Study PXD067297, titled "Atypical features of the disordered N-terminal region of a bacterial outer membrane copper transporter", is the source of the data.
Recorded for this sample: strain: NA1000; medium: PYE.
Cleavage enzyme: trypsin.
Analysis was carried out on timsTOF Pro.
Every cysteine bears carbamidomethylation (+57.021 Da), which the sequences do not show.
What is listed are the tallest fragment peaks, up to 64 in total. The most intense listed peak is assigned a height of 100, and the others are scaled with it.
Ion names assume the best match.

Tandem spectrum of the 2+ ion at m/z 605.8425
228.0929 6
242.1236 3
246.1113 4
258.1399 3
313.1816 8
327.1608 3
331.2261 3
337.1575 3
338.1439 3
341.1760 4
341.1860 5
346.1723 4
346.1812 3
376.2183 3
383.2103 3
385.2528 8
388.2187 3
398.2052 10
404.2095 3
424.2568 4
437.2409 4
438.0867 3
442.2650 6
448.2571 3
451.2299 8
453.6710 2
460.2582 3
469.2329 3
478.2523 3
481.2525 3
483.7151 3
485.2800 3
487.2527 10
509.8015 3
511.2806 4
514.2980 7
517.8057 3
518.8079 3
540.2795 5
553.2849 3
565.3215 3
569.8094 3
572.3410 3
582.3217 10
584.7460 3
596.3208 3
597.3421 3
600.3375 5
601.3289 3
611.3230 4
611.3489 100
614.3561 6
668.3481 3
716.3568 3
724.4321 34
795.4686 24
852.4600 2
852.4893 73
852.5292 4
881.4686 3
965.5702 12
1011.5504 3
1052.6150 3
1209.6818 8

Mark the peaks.
| m/z | ion |
|---|---|
| 246.1113 | b3 |
| 341.1860 | b4-H2O |
| 385.2528 | y3 |
| 398.2052 | b5-H2O |
| 437.2409 | internal LPEP |
| 469.2329 | b6-H2O |
| 487.2527 | b6 |
| 514.2980 | y4 |
| 517.8057 | y10-H2O 2+ |
| 572.3410 | a7 |
| 582.3217 | b7-H2O |
| 600.3375 | b7 |
| 611.3489 | y5 |
| 724.4321 | y6 |
| 795.4686 | y7 |
| 852.4893 | y8 |
| 965.5702 | y9 |
| 1052.6150 | y10 |

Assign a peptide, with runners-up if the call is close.
ASSLGALPEPLR - almost certain

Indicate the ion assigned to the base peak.
Identity of m/z 611.3489: y5 - the last 5 residues (PEPLR), charge 1+.

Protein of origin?
TetR-family transcriptional regulator (CCNA_03296, A0A0H3CCR9), residues 325 to 336.

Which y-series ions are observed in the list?
y3, y4, y5, y6, y7, y8, y9 and y10.